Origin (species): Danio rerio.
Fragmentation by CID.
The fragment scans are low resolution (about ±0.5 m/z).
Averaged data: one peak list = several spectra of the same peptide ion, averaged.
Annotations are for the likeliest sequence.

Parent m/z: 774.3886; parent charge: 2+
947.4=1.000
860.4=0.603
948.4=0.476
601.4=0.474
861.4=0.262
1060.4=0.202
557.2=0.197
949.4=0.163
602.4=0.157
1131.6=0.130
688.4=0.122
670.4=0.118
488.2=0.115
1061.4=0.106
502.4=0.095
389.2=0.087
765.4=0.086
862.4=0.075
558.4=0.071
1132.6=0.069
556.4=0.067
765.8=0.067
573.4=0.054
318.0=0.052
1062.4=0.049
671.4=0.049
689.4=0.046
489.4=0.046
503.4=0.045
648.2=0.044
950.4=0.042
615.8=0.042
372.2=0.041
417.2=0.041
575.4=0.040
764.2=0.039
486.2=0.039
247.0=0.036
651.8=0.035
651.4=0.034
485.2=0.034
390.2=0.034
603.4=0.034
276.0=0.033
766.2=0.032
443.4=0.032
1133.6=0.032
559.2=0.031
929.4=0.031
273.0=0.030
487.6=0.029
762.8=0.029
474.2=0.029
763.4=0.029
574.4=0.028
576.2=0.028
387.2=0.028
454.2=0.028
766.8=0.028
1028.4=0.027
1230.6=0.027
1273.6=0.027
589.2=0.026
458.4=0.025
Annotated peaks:
247.0 b2
276.0 y2
389.2 a4
417.2 b4
474.2 y8 2+
488.2 b5
489.4 b5 isotope
502.4 y4-H2O
557.2 y10-H2O 2+
573.4 a6
601.4 b6
602.4 b6 isotope
615.8 y11 2+
648.2 y5
651.4 y12 2+
670.4 b7-H2O
671.4 b7-H2O isotope
688.4 b7
689.4 b7 isotope
763.4 y6
765.4 precursor-H2O 2+
860.4 y7
861.4 y7 isotope
929.4 y8-H2O
947.4 y8
948.4 y8 isotope
1028.4 b10
1060.4 y9
1061.4 y9 isotope
1131.6 y10
1132.6 y10 isotope
1230.6 y11
Interpretation: VFAVAISPDQEDTR, probability 99%
PTMs: none
Molecular formula: C67H106N18O24
Calculated monoisotopic mass: 1546.7627 Da
Residues whose order the peaks leave open: V1-F2, E11-D12, T13-R14